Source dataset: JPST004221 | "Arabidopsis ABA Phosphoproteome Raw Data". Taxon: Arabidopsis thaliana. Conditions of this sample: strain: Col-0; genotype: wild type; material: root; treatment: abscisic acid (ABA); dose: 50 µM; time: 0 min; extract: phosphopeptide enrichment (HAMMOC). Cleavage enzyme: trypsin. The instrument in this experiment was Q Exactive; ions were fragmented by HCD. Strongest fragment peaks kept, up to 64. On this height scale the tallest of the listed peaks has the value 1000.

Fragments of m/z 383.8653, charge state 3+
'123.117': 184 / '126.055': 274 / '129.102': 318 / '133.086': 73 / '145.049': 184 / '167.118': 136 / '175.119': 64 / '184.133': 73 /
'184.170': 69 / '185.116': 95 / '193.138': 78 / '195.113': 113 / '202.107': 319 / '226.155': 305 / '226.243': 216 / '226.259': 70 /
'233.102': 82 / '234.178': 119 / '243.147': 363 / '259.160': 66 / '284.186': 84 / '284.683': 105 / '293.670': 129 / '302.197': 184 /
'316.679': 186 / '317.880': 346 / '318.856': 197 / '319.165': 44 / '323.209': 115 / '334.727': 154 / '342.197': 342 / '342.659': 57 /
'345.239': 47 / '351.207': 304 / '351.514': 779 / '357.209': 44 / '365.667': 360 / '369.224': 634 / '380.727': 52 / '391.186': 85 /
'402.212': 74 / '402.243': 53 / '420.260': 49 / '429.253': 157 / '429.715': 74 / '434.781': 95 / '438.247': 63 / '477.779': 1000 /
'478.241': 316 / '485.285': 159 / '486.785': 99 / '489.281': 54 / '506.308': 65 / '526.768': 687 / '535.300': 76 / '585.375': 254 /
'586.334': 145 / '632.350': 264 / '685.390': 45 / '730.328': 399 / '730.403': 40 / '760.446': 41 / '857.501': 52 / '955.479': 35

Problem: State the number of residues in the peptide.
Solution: It has 10 residues.

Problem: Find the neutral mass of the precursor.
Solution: Subtract 1.00728 from the m/z and multiply the result by 3: 1148.574 Da.

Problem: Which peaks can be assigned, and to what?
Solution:
| m/z | ion |
|---|---|
| 175.119 | y1 +R |
| 369.224 | y3 +PP |
| 185.116 | y3²⁺ |
| 730.328 | y6 +PPS[Phospho] |
| 365.667 | y6²⁺ |
| 429.715 | y7²⁺ +K |
| 955.479 | y8 +P |
| 478.241 | y8²⁺ |
| 319.165 | y8³⁺ |
| 526.768 | y9²⁺ +P |
| 351.514 | y9³⁺ |
| 195.113 | b2 +PP |
| 420.260 | b4 +PK |
| 259.160 | b5²⁺ +P |
| 391.186 | b7²⁺ +PS[Phospho] |
| 438.247 | y4-H3PO4 |
| 535.300 | y5-H3PO4 |
| 632.350 | y6-H3PO4 |
| 316.679 | y6-H3PO4²⁺ |
| 760.446 | y7-H3PO4 |
| 380.727 | y7-H3PO4²⁺ |
| 857.501 | y8-H3PO4 |
| 429.253 | y8-H3PO4²⁺ |
| 477.779 | y9-H3PO4²⁺ |
| 342.197 | b7-H3PO4²⁺ |
| 167.118 | a2 |
| 351.207 | precursor-H3PO4³⁺ |
| 226.155 | int PK |
| 323.209 | int PPK |

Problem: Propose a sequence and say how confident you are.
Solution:
  PPPKPPS[Phospho]PPR - 99%